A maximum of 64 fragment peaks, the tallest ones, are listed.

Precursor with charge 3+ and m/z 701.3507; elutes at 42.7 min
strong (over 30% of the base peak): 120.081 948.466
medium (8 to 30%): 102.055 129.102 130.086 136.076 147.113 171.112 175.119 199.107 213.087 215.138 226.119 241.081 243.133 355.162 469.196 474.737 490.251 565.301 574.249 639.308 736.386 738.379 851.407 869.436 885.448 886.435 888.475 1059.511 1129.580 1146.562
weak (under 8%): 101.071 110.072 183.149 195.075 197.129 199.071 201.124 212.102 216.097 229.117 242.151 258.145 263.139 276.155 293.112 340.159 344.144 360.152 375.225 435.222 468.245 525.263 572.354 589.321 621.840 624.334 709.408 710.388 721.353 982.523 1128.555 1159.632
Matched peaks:
101.071: immonium Q
102.055: immonium E
120.081: immonium F
129.102: y(1)-H2O
130.086: y(1)-NH3
147.113: y(1)
171.112: int(LG)
195.075: b(2)-NH3
199.107: int(PT)
201.124: int(VE-CO)
212.102: b(2)
213.087: int(PD)
215.138: int(EL-CO)
226.119: int(PQ)
229.117: int(VE)
243.133: int(EL)
258.145: y(2)-H2O
276.155: y(2)
340.159: b(3)
344.144: int(DVE)
355.162: int(PQE)
360.152: int(PDF)
375.225: y(3)
468.245: int(PQEL)
469.196: b(4)
474.737: y(8)^2+
490.251: y(4)
525.263: y(9)^2+
574.249: int(PDFVD)
589.321: y(5)
624.334: int(PQELGV)
639.308: b(6)
721.353: b(7)-NH3
736.386: y(6)
738.379: b(7)
851.407: y(7)
885.448: b(8)
948.466: y(8)
1128.555: y(10)-H2O
1146.562: y(10)
Candidate: NPQELGVFAPTPDFVDVEK
Estimated confidence: 99%
Competing matches: n/a
Molecular formula: C96H144N22O31
Intensity explained: 74%
Bond coverage: 16 of 18
Taxon: Homo sapiens

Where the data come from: Source species: Homo sapiens. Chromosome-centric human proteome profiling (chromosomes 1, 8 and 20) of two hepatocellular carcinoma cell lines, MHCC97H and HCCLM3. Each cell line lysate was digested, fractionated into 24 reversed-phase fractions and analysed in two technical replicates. Experimental condition: run type: fraction series; strain: HCCLM3; material: cells; health: hepatocellular carcinoma; method: Q Exactive, data-dependent LC-MS/MS. Fragmentation: HCD.